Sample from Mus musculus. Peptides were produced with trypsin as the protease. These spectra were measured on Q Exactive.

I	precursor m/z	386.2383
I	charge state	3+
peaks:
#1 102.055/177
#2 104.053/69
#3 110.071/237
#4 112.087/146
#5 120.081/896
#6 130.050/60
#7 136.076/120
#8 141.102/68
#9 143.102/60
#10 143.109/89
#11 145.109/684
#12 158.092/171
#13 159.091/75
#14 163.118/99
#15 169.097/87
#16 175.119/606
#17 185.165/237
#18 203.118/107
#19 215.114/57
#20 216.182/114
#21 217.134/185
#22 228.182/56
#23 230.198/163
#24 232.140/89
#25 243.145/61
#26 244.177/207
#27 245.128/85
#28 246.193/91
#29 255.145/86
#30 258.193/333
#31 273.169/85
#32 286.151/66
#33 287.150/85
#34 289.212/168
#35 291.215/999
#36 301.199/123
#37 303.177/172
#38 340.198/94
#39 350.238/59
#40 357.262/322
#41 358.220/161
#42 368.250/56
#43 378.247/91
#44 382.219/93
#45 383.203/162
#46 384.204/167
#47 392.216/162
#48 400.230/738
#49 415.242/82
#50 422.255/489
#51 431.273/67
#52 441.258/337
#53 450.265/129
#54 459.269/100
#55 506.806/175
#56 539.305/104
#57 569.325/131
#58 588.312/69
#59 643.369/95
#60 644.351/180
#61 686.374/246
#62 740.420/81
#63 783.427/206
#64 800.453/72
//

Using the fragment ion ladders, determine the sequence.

The neutral mass calculated from the precursor m/z 386.2383 and charge 3+ is 1155.693 Da.

y ladder, read from the C-terminal end, beginning with water plus a proton (19.018):
y1 175.119: +156.101 = R
y2 232.140: +57.021 = G
y3 303.177: +71.037 = A
y4 400.230: +97.053 = P
y ion 800.453: +400.223 = a stretch of undetermined residues
Going from the last y ion to the whole peptide (MH+): 356.25 = possibly L/I + V, after taking off the terminal +144.10 (order not shown)

In the b series, reading runs from the N-terminus and begins at a proton (1.007):
b1 258.193: +257.186 = L/I with the terminal +144.10
b2 357.262: +99.069 = V

These singly charged ions give only part of the sequence: [iTRAQ4plex]-LV<400.223>PAGR. Read L as L or I.

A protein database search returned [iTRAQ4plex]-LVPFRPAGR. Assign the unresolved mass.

- PFR: calculated 400.222, observed 400.223
Whole peptide: calculated 1155.700 Da, measured 1155.693.

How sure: confident
Peak labels:
y1 175.119
y2 232.140
y3 303.177
y4 400.230
y7 800.453
y8 2+ 450.265
b1 258.193
b2 357.262
y1-NH3 158.092
y2-NH3 215.114
y3-NH3 286.151
y4-H2O 382.219
y4-NH3 383.203
y5-NH3 539.305
y6-NH3 686.374
y7-NH3 783.427
y7-NH3 2+ 392.216
a1 230.198
imm(R-NH3) 112.087
imm(F) 120.081
whole tag 145.109